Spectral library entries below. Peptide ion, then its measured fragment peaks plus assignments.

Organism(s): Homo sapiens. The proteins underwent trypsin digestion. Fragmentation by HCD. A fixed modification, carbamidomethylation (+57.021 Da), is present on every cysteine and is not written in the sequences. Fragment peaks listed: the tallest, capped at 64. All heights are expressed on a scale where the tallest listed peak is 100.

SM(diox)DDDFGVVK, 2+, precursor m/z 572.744
120.080: 2 "Imm-F"
129.102: 7 "y1-H2O+"
130.086: 5 "y1-NH3+"
136.042: 2
136.075: 2
143.081: 62
143.091: 2
147.113: 18 "y1+"
205.063: 1
223.074: 53 "a2+"
228.170: 3 "y2-H2O+"
229.092: 1
233.059: 3 "b2-H2O+"
246.181: 27 "y2+"
251.069: 82 "b2+"
279.064: 7 "int M(diox)D"
294.111: 2
304.165: 2 "int FGV"
320.123: 1 "int DFG"
324.670: 1
345.249: 4 "y3+"
346.087: 2 "int DDD"
348.086: 2 "b3-H2O+"
366.096: 12 "b3+"
391.195: 1
394.091: 3 "int M(diox)DD"
402.271: 15 "y4+"
419.192: 3 "int DFGV"
435.151: 2 "int DDFG"
481.123: 4 "b4+"
493.156: 1 "int DDDF"
509.116: 2 "int M(diox)DDD"
523.274: 1
529.228: 3 "y9++"
532.166: 1
534.219: 4
547.202: 1
549.339: 21 "y5+"
550.178: 7
550.294: 2
560.127: 1
560.314: 1
563.740: 2 "prec-H2O++"
578.138: 4 "b5-H2O+"
596.150: 4 "b5+"
621.251: 3
631.234: 2
648.335: 3
649.245: 10
664.366: 14 "y6+"
730.370: 2
743.217: 1 "b6+"
748.313: 3
779.393: 23 "y7+"
782.228: 3 "b7-H2O+"
800.241: 3 "b7+"
812.275: 2
844.485: 1
876.408: 3 "y8-H2O+"
881.294: 2 "b8-H2O+"
894.419: 100 "y8+"
899.307: 2 "b8+"
915.531: 1
1057.450: 8 "y9+"
How sure: 0.90